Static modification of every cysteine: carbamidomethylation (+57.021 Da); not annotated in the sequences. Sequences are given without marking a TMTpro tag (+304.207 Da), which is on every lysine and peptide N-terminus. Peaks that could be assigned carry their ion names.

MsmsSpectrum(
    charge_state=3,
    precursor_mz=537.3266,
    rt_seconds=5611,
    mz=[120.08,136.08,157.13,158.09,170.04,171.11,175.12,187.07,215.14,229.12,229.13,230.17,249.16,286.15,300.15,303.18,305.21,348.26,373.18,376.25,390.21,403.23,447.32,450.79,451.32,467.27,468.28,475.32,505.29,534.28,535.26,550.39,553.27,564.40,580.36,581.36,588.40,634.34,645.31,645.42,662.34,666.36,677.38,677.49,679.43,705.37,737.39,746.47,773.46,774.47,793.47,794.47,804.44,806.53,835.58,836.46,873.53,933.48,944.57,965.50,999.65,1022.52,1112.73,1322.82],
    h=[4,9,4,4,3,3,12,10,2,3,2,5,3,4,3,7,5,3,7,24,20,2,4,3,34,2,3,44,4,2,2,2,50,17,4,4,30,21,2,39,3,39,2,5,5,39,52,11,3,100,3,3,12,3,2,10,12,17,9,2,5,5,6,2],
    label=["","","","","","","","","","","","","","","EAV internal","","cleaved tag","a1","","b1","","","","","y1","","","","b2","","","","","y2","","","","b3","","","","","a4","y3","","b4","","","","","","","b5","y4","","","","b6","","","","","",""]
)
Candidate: AEEAVELLK
Certainty: 0.99
Mods: only the fixed ones; Formula: C60[13C]14H126N12[15N]4O22; Calculated monoisotopic mass: 1608.9584 Da; Precursor mass error: -0.2 ppm; Explained intensity: 25%; Backbone bonds with an ion: 8 of 8; Protein match: tRNA-specific adenosine deaminase 2 (Adat2, Q6P6J0); Location: 160-168; Taxon: Mus musculus; Observed mass: 1608.958 Da
Likely interfering peptide: AVLGEVALYSGAR (3+), giving 175.12 is y1 | 303.18 is y3 | 390.21 is y4 | 475.32 is b2 | 553.27 is y5 | 588.40 is b3 | 645.42 is b4 | 666.36 is y6 | 737.39 is y7 | 774.47 is b5 | 836.46 is y8 | 873.53 is b6 | 944.57 is b7 | 965.50 is y9 | 1022.52 is y10

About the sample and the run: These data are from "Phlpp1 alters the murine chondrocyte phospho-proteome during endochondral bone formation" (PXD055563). Material from Mus musculus was analysed. Conditions of this sample: material: chondrocytes; extract: total protein (unenriched); fraction: 10. Proteolysis was carried out with trypsin. The mass spectrometer used for acquisition was Orbitrap Fusion Lumos.